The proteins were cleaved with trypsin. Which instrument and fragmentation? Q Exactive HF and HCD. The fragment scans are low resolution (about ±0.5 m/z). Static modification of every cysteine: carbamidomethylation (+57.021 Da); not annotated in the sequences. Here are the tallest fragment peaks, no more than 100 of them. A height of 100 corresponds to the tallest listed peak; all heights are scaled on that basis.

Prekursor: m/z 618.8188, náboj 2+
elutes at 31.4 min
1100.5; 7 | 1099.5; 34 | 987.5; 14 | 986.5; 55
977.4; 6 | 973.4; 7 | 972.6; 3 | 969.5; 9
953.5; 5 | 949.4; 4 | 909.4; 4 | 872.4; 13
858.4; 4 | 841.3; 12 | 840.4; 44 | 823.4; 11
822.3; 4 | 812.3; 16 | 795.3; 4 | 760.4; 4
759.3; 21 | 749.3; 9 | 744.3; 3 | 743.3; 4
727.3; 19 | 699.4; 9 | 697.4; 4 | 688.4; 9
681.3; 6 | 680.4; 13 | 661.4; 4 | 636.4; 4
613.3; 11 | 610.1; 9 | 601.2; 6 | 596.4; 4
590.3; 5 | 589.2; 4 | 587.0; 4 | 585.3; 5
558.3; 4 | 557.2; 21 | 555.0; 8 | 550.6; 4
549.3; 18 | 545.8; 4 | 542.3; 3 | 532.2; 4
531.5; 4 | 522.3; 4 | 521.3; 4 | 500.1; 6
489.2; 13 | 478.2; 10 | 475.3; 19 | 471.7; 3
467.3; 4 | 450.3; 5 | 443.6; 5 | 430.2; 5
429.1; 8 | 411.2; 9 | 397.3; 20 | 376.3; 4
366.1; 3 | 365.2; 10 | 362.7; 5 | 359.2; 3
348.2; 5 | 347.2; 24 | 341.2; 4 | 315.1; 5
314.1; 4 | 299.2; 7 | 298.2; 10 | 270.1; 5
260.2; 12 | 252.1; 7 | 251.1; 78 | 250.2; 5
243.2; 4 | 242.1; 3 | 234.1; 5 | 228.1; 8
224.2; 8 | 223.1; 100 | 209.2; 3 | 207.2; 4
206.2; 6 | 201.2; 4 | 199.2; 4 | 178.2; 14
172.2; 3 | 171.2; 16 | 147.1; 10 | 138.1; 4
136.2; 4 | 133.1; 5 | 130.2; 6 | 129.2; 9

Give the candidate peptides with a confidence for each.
{"HLNLAMCHLK": "firm"}

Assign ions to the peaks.
y1 at 147.1; a2 at 223.1; y2-17 at 243.2; b2 at 251.1; y2 at 260.2; b3-18 at 347.2; b3 at 365.2; b3 isotope at 366.1; y3 at 397.3; a4 at 450.3; b4 at 478.2; b8^2 at 489.2; a5 at 521.3; b5-17 at 532.2; b5 at 549.3; y4 at 557.2; y4 isotope at 558.3; p-18^2 at 610.1; b6 at 680.4; b6 isotope at 681.3; y5 at 688.4; y6 at 759.3; y6 isotope at 760.4; a7 at 812.3; b7-18 at 822.3; b7-17 at 823.4; b7 at 840.4; b7 isotope at 841.3; y7 at 872.4; a8 at 949.4; y8-17 at 969.5; b8 at 977.4; y8 at 986.5; y8 isotope at 987.5; y9 at 1099.5; y9 isotope at 1100.5

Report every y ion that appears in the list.
y1, y2, y3, y4, y5, y6, y7, y8 and y9.

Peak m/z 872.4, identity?
You are looking at y7 at m/z 872.4, which corresponds to the last 7 residues (LAMCHLK), charge 1+.